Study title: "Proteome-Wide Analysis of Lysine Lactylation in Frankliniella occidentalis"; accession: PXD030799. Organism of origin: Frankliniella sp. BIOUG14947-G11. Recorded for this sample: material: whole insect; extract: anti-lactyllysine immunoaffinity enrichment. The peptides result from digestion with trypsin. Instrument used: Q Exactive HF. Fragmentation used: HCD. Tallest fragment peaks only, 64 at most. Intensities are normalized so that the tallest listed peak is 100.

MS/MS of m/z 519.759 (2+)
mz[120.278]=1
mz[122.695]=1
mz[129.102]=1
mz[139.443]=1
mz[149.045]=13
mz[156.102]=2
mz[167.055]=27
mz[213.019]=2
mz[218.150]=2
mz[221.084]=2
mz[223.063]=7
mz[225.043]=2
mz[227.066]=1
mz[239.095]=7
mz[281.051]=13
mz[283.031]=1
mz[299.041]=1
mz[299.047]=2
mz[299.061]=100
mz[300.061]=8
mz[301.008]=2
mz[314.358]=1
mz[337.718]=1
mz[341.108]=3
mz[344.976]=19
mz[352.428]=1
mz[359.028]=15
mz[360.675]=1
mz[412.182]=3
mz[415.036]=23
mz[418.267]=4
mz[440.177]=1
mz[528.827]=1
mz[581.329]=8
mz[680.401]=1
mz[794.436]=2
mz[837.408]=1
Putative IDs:
- EDNVYK[Lactyl]AK [weak, 40%]
Fragment matches: 129.10 (y1-18), 218.15 (y2), 227.07 (b2-18), 341.11 (b3-18), 418.27 (y3), 440.18 (b4-18), 581.33 (y4), 680.40 (y5), 794.44 (y6)